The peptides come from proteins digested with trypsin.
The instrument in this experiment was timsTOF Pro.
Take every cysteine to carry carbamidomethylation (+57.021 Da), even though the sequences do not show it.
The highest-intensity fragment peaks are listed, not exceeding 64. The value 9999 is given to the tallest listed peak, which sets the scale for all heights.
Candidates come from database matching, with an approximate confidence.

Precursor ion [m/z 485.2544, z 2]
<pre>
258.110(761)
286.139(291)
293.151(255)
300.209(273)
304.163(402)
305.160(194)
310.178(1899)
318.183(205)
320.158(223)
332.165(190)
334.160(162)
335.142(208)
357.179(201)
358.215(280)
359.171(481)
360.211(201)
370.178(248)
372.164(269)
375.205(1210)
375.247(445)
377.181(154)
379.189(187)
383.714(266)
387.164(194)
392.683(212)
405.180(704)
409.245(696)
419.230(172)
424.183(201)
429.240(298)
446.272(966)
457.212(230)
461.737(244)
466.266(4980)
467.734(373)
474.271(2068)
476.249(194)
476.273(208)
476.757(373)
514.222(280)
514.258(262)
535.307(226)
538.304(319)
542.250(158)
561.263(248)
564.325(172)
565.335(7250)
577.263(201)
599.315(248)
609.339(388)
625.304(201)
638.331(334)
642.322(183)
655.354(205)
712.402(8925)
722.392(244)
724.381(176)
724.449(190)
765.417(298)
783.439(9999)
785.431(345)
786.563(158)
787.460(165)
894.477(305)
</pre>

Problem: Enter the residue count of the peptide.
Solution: A total of 9 residues.

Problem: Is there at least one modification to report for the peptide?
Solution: No modification to report.

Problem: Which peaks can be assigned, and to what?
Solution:
ion	m/z
y2 +YK	310.178
y3 +V	409.245
y4 +G	466.266
y5 +V	565.335
y6 +F	712.402
y7 +A	783.439
b3 +GEA	258.110
b4 +F	405.180
b6 +VG	561.263
y2-NH3	293.151
y7-NH3 2+	383.714
y8-H2O	894.477
b4-H2O	387.164
b7-H2O	642.322
a4	377.181
precursor-H2O 2+	476.249
internal AFV	318.183
internal GVY	320.158
internal AFVG	375.205
internal VGVY	419.230

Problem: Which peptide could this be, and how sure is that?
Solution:
* GEAFVGVYK (prob. 99%)

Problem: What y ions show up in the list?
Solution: y2, y3, y4, y5, y6 and y7.

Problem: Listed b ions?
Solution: b3, b4 and b6.